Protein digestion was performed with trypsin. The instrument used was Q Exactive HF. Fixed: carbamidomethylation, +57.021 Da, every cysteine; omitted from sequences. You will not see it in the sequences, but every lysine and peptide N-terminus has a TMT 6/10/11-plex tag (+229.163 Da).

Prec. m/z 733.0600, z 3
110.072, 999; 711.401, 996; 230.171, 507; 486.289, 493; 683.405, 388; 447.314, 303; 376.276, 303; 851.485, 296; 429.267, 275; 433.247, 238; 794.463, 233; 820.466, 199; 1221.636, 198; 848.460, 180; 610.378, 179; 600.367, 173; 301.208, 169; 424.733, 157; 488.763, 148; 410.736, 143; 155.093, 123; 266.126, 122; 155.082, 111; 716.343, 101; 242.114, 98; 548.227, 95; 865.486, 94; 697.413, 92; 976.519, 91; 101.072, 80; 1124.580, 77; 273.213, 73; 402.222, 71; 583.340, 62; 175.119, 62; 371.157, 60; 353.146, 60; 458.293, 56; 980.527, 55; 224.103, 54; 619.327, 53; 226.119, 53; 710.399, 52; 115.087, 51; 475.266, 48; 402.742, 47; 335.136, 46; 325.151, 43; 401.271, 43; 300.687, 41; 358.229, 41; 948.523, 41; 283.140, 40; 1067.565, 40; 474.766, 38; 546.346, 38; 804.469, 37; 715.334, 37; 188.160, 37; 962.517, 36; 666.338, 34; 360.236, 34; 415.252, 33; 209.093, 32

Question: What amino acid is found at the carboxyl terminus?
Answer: Lysine, written K.

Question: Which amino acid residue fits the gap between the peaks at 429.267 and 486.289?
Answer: It works out to 57.022, which fits glycine (G) (residue mass 57.021).

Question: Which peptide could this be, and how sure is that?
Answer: AQGPQHQPGSEGPSYAK (confidence 0.90)

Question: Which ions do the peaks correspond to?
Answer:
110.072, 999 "H immonium"; 711.401, 996 "b5"; 230.171, 507 "cleaved tag"; 486.289, 493 "b3"; 683.405, 388 "a5"; 447.314, 303 "y2"; 376.276, 303 "y1"; 851.485, 296 "y6"; 429.267, 275 "b2"; 433.247, 238 "?"; 794.463, 233 "y5"; 820.466, 199 "a6"; 1221.636, 198 "y10"; 848.460, 180 "b6"; 610.378, 179 "y3"; 600.367, 173 "?"; 301.208, 169 "b1"; 424.733, 157 "b6++"; 488.763, 148 "b7++"; 410.736, 143 "?"; 155.093, 123 "?"; 266.126, 122 "QH internal"; 155.082, 111 "GP internal"; 716.343, 101 "?"; 242.114, 98 "PGS internal"; 548.227, 95 "?"; 865.486, 94 "?"; 697.413, 92 "y4"; 976.519, 91 "b7"; 101.072, 80 "Q immonium"; 1124.580, 77 "y9"; 273.213, 73 "a1"; 402.222, 71 "?"; 583.340, 62 "b4"; 175.119, 62 "?"; 371.157, 60 "PGSE internal"; 353.146, 60 "?"; 458.293, 56 "a3"; 980.527, 55 "y7"; 224.103, 54 "PGS-H2O internal"; 619.327, 53 "?"; 226.119, 53 "PQ internal"; 710.399, 52 "?"; 115.087, 51 "?"; 475.266, 48 "?"; 402.742, 47 "?"; 335.136, 46 "?"; 325.151, 43 "?"; 401.271, 43 "a2"; 300.687, 41 "?"; 358.229, 41 "?"; 948.523, 41 "a7"; 283.140, 40 "QGP internal"; 1067.565, 40 "y8"; 474.766, 38 "?"; 546.346, 38 "?"; 804.469, 37 "?"; 715.334, 37 "?"; 188.160, 37 "?"; 962.517, 36 "y7-H2O"; 666.338, 34 "y11-H2O++"; 360.236, 34 "?"; 415.252, 33 "?"; 209.093, 32 "?"

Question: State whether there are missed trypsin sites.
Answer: The peptide contains none.

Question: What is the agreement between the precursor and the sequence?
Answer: Calculated m/z 733.0516 implies an error of +11.5 ppm.

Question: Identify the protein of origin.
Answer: Mitochondrial import inner membrane translocase subunit TIM50 (Timm50, Q9D880), residues 48 to 64.

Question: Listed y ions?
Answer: y1, y2, y3, y4, y5, y6, y7, y8, y9 and y10.